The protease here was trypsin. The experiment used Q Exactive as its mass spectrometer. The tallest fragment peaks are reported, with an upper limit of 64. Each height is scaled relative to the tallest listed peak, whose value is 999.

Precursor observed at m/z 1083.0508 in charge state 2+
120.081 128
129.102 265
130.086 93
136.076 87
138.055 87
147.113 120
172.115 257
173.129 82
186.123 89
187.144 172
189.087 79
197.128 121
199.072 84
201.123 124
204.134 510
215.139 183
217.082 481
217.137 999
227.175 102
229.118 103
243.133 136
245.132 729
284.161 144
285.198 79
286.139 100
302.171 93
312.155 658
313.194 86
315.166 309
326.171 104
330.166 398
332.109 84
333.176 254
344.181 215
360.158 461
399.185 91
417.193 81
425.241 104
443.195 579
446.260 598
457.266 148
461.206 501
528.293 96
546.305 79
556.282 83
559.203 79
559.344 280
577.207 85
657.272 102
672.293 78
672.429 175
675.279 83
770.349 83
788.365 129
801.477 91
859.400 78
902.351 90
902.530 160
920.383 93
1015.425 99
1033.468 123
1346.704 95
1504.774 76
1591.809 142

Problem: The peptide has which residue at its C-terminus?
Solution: Lysine, i.e. K.

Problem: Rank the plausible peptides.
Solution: MLDTISSASDEITELILEGK
Est. probability: 0.99
Alternative assignments: -

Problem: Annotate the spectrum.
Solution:
m/z 217.137: a2
m/z 245.132: b2
m/z 312.155: int. LDT-H2O
m/z 446.260: y4
m/z 443.195: b4-H2O
m/z 204.134: y2
m/z 461.206: b4
m/z 217.082: int. DT
m/z 360.158: b3
m/z 330.166: int. LDT
m/z 315.166: y3-H2O
m/z 559.344: y5
m/z 129.102: y1-H2O
m/z 333.176: y3
m/z 344.181: int. EIT
m/z 215.139: int. TI
m/z 672.429: y6
m/z 187.144: int. TI-CO
m/z 457.266: int. ITEL
m/z 284.161: int. TIS-H2O
m/z 1591.809: y15
m/z 243.133: int. EI
m/z 201.123: int. IS
m/z 197.128: int. TI-H2O
m/z 147.113: y1
m/z 326.171: int. EIT-H2O
m/z 229.118: int. LD
m/z 227.175: int. LI
m/z 1346.704: y12
m/z 302.171: int. TIS
m/z 130.086: y1-NH3
m/z 801.477: y7
m/z 186.123: y2-H2O
m/z 332.109: int. SDE
m/z 199.072: int. DT-H2O
m/z 556.282: b5-H2O
m/z 173.129: int. IS-CO
m/z 189.087: int. DT-CO
m/z 1504.774: y14

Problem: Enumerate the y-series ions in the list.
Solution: y1, y2, y3, y4, y5, y6, y7, y12, y14 and y15.

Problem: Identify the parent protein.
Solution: Elongation factor G 1 (fusA1, Q73R08), residues 210 to 229.

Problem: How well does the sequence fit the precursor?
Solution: The deviation from the calculated m/z of 1083.0483 is +2.3 ppm.